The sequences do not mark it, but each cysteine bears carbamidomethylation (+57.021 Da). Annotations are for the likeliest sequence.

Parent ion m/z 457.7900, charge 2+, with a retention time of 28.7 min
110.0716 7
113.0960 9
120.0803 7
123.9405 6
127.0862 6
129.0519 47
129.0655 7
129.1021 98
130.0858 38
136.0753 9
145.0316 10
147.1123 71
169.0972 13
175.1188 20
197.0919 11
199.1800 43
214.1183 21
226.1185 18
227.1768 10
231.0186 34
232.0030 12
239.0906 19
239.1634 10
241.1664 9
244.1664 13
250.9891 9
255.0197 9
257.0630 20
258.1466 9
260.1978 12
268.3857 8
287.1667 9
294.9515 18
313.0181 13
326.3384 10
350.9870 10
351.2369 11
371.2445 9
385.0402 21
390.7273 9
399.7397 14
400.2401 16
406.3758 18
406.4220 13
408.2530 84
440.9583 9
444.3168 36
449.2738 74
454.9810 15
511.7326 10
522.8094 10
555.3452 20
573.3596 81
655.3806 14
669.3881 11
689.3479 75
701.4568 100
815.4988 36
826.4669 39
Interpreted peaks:
  147.1123 y1
  260.1978 y2
  444.3168 y4
  573.3596 y5
  701.4568 y6
  351.2369 y6^2+
  815.4988 y7
  408.2530 y7^2+
  214.1183 b2
  655.3806 b6
  129.1021 y1-H2O
  130.0858 y1-NH3
  555.3452 y5-H2O
  399.7397 y7-NH3^2+
  197.0919 b2-NH3
  449.2738 parent-NH3^2+
  258.1466 int(KE)
Proposed peptides:
1) VNKELALK (90%)
Modified residues: none | Elemental formula: C41H75N11O12 | Backbone bonds with an ion: 6 of 7 | Source protein: Nucleolar protein 10 (NOL10, Q9BSC4) | Location: 449-456 | Order taken from the database: L5-A6

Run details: Sample from Homo sapiens. For digestion, trypsin was used. Frag. method: HCD.